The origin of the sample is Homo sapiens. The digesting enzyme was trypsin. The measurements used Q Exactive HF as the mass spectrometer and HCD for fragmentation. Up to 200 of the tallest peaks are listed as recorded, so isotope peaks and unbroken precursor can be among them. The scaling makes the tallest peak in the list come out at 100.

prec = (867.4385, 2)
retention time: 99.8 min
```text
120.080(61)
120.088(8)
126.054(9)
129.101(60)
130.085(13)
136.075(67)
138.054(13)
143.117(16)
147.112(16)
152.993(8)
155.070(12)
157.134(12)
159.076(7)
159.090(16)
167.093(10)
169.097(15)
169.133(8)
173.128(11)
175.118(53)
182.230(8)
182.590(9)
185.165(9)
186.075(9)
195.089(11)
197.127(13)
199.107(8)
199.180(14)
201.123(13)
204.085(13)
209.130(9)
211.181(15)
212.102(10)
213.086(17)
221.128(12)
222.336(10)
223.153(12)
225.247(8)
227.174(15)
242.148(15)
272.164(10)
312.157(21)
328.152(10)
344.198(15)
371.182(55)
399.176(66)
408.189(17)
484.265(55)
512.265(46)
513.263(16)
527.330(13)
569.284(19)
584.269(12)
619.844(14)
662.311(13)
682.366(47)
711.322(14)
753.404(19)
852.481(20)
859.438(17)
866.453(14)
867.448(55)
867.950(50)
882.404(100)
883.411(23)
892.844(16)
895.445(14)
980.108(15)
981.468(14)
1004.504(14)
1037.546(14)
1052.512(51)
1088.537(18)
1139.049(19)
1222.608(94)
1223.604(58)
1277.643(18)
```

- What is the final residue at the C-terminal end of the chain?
  That is lysine (K).

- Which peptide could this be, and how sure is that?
  1. GFGHIGIAVPDVYSACK (confidence 0.99)

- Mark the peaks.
  imm F 120.080 | y1-H2O 129.101 | y1-NH3 130.085 | imm Y 136.075 | y1 147.112 | SA internal 159.076 | GH-CO internal 167.093 | VP-CO internal 169.133 | GH internal 195.089 | VP internal 197.127 | PD internal 213.086 | GIA internal 242.148 | VPD internal 312.157 | a4 371.182 | b4 399.176 | y4 408.189 | a5 484.265 | b5 512.265 | b6 569.284 | b7 682.366 | b8 753.404 | b9 852.481 | y8 882.404 | y8 isotope 883.411 | y9 981.468 | y10 1052.512 | y12 1222.608 | y12 isotope 1223.604

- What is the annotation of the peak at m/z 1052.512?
  The m/z 1052.512 peak is y10, meaning the last 10 residues (AVPDVYSACK), charge 1+.

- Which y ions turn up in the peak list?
  y1, y4, y8, y9, y10 and y12.

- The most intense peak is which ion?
  The ion y8 accounts for m/z 882.404: the last 8 residues (PDVYSACK), charge 1+.